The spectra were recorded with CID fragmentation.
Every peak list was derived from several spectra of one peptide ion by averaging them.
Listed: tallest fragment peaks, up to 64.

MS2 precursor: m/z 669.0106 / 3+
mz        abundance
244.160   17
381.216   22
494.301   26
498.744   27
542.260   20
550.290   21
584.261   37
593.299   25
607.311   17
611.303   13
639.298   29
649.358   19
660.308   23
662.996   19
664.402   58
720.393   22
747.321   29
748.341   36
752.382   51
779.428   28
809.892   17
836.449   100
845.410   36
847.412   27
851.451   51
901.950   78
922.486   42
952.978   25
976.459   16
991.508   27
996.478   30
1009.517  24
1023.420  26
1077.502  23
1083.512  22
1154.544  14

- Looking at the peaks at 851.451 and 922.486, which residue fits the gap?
  Difference 71.035, in line with alanine (A) (residue mass 71.037).

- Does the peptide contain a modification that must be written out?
  Yes, this peptide has carbamidomethylation on C11.

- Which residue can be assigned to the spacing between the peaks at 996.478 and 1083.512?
  Taking the difference yields 87.034, in agreement with serine (S), residue mass 87.032.

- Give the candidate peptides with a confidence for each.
  TTLADHLVASC[Carbamidomethyl]GDGLLHPK, near certain

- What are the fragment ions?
  244.160 = y2 | 381.216 = y3 | 494.301 = y4 | 664.402 = y6 | 779.428 = y7 | 836.449 = y8 | 996.478 = y9 | 498.744 = y9²⁺ | 1083.512 = y10 | 542.260 = y10²⁺ | 1154.544 = y11 | 809.892 = y15²⁺ | 845.410 = y16²⁺ | 901.950 = y17²⁺ | 639.298 = b6 | 752.382 = b7 | 851.451 = b8 | 922.486 = b9 | 1009.517 = b10 | 991.508 = b10-H2O | 611.303 = a6 | 662.996 = p-H2O³⁺

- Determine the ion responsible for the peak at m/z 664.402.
  m/z 664.402, ion y6, the last 6 residues (GLLHPK), charge 1+.